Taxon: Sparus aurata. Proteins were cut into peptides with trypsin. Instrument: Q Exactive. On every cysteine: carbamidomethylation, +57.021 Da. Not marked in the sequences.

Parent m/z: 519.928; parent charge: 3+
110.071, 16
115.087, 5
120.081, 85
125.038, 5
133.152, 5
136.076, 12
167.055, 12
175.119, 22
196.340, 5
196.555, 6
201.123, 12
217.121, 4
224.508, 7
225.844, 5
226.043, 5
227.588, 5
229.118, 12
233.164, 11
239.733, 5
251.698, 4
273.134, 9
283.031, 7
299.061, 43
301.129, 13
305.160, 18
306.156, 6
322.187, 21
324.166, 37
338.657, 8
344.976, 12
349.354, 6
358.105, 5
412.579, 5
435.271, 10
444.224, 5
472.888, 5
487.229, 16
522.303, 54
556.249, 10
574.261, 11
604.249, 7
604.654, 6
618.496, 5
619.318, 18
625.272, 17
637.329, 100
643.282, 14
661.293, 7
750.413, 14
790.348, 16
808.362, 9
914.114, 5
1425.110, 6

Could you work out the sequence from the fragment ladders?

The precursor ion at m/z 519.928 carries charge 3+, so its neutral mass is 1556.762 Da.

Here is the y series, read from the C-terminus and starting from water plus a proton (19.018):
y1 175.119: +156.101 = R
y2 322.187: +147.068 = F
y3 435.271: +113.084 = L/I
y4 522.303: +87.032 = S
y5 637.329: +115.026 = D
y6 750.413: +113.084 = L/I
Gap between the last y ion and the whole peptide (MH+): 807.36 = a gap, not read here

b series read N-terminus first; origin at a proton (1.007):
b(n) 324.166: +323.159 = a gap, not read here
b(n) 487.229: +163.063 = Y
b(n) 574.261: +87.032 = S
b(n) 661.293: +87.032 = S
b(n) 808.362: +147.069 = F

These steps get as far as [323.159]YSSFLDSLFR, leaving the gaps open. L = Leu or Ile.

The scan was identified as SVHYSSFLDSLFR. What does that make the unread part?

323.159 Da is SVH, whose residues add up to 323.159.
The whole peptide comes to 1556.762 Da, against 1556.762 measured.

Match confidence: 0.99
Interpreted peaks:
175.119	y1
322.187	y2
435.271	y3
522.303	y4
637.329	y5
750.413	y6
324.166	b3
487.229	b4
574.261	b5
661.293	b6
808.362	b7
305.160	y2-17
619.318	y5-18
306.156	b3-18
556.249	b5-18
643.282	b6-18
790.348	b7-18
201.123	internal SL
229.118	internal LD
273.134	internal HY-28
301.129	internal HY
110.071	imm(H)
120.081	imm(F)
136.076	imm(Y)